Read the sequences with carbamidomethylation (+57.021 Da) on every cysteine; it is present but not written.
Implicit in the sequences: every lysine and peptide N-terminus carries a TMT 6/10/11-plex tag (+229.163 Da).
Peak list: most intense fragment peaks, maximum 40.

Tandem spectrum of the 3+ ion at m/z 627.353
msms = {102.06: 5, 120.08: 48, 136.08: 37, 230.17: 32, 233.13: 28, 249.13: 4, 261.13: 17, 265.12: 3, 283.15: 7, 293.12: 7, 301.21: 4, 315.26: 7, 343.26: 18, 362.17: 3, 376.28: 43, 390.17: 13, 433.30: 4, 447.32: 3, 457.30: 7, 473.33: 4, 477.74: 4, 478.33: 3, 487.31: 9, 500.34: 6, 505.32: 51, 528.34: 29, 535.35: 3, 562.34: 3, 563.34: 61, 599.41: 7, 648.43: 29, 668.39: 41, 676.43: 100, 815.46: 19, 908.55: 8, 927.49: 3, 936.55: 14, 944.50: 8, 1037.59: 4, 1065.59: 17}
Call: LYGLPYEFYEK - almost certain, 99%
Modifications: only the fixed ones
Chemical formula: C87[13C]8H136N14[15N]2O23
Theoretical neutral mass: 1879.0173 Da
Share of listed intensity explained: 88%
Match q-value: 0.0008
Source protein: Acetate kinase (ackA, B8FRT2)
Protein positions: 161-171
Specificity: one end was not made by the enzyme
Residues the ladder does not order: Y2-G3, P5-Y6
Ions assigned:
* 376.28 = y1
* 505.32 = y2
* 668.39 = y3
* 815.46 = y4
* 944.50 = y5
* 343.26 = b1
* 563.34 = b3
* 676.43 = b4
* 936.55 = b6
* 1065.59 = b7
* 487.31 = y2-H2O
* 315.26 = a1
* 478.33 = a2
* 535.35 = a3
* 648.43 = a4
* 908.55 = a6
* 1037.59 = a7
* 233.13 = internal PY-CO
* 261.13 = internal PY
* 265.12 = internal YE-CO
* 293.12 = internal YE
* 390.17 = internal PYE
* 102.06 = imm(E)
* 120.08 = imm(F)
* 136.08 = imm(Y)
* 230.17 = tag ion

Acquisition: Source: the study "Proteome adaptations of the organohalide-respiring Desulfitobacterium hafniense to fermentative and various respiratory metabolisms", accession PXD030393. Derived from Desulfitobacterium hafniense DCB-2. The sample: strain: DCB-2; material: cells; extract: OFF-Gel peptide fraction; fraction: 02. Proteins were subjected to digestion with trypsin. These are HCD spectra acquired on Orbitrap Fusion Lumos.